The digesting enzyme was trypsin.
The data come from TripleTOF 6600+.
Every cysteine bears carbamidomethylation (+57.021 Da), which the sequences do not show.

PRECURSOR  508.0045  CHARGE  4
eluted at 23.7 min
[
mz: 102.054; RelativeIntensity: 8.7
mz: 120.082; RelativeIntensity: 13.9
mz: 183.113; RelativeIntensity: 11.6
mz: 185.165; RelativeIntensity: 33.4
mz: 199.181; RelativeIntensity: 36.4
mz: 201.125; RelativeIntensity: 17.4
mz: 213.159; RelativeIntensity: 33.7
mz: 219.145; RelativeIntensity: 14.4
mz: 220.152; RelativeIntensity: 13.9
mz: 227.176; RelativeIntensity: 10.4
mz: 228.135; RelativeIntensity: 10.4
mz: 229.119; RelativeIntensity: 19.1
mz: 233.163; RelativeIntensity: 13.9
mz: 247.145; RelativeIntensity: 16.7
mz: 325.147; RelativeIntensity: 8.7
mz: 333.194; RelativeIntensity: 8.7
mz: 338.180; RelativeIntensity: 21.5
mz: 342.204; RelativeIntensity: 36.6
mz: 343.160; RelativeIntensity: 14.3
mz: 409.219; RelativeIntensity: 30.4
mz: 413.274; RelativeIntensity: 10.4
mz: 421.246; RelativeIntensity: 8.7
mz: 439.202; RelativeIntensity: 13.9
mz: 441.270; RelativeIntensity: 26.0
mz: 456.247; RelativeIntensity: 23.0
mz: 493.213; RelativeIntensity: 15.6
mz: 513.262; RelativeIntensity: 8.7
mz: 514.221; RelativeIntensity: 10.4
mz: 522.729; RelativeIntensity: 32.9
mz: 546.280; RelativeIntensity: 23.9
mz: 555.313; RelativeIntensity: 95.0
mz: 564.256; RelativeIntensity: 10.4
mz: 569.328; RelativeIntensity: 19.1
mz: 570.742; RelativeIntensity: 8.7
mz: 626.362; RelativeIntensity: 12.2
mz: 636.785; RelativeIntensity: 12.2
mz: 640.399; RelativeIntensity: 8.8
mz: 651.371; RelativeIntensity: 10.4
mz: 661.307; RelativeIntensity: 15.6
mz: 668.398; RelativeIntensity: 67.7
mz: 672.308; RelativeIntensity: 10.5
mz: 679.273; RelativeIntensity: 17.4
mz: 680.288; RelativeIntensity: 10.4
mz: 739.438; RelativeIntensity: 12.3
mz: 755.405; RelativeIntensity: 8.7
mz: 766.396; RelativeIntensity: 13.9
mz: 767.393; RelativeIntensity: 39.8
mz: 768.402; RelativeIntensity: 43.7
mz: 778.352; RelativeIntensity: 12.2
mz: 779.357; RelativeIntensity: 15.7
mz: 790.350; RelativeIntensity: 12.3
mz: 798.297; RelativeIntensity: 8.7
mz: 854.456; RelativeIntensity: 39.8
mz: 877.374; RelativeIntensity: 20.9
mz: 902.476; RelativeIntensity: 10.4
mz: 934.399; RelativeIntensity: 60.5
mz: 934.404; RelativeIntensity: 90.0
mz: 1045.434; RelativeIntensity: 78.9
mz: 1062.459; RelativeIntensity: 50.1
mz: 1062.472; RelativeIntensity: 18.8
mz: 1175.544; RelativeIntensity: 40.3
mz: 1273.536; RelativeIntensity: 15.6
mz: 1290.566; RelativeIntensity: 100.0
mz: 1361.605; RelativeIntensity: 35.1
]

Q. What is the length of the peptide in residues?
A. Its length is 18 residues.

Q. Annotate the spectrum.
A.
  102.054 imm E
  185.165 a2
  201.125 int. EV-CO
  213.159 b2
  228.135 int. NL
  229.119 int. EV
  338.180 y2
  342.204 b3
  343.160 int. EVN
  409.219 y3
  413.274 a4
  441.270 b4
  456.247 int. IEVN
  522.729 y9-H2O(2+)
  546.280 y4
  555.313 b5
  636.785 y11-H2O(2+)
  640.399 a6
  651.371 b6-NH3
  661.307 y5
  668.398 b6
  672.308 y12-H2O(2+)
  739.438 b7
  790.350 y6
  854.456 b8
  877.374 y7
  934.399 y8
  1045.434 y9-NH3
  1062.459 y9
  1175.544 y10
  1273.536 y11-NH3
  1290.566 y11
  1361.605 y12

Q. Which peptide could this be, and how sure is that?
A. VIEVNLADLQGSEDHAYR - near certain

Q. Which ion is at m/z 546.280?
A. Peak at m/z 546.280, assigned y4: the last 4 residues (HAYR), charge 1+.